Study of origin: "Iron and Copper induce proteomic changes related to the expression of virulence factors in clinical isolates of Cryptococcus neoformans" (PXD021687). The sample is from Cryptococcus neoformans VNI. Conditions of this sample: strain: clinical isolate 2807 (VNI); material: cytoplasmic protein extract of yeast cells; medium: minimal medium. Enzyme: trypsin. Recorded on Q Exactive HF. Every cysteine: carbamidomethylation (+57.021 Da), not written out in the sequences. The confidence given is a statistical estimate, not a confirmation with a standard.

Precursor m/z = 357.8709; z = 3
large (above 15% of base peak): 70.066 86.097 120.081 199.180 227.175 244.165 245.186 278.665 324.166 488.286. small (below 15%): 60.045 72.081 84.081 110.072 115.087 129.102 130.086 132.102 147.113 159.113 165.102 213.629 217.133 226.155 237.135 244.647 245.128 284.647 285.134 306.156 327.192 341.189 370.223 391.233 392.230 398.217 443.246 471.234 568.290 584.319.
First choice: SVHFLPFPK (near certain, 99%)
Modifications: none
Formula: C54H78N12O11
Monoisotopic mass: 1070.5913 Da
Mass error: -0.4 ppm
Matched intensity: 56%
Cleavages seen: 6 of 8
Organism: Cryptococcus neoformans
Precursor neutral mass: 1070.591 Da
Residues the ladder does not order: S1-H3
Identified fragments: 147.113 (y1), 244.165 (y2), 391.233 (y3), 488.286 (y4), 244.647 (y4^2), 324.166 (b3), 471.234 (b4), 584.319 (b5), 341.189 (b6^2), 129.102 (y1-18), 130.086 (y1-17), 226.155 (y2-18), 306.156 (b3-18), 60.045 (a1), 159.113 (a2), 217.133 (int. PF-28), 237.135 (int. VH), 245.128 (int. PF), 285.134 (int. HF), 398.217 (int. HFL), 70.066 (imm P), 72.081 (imm V), 84.081 (imm K-17), 86.097 (imm L/I), 110.072 (imm H), 120.081 (imm F)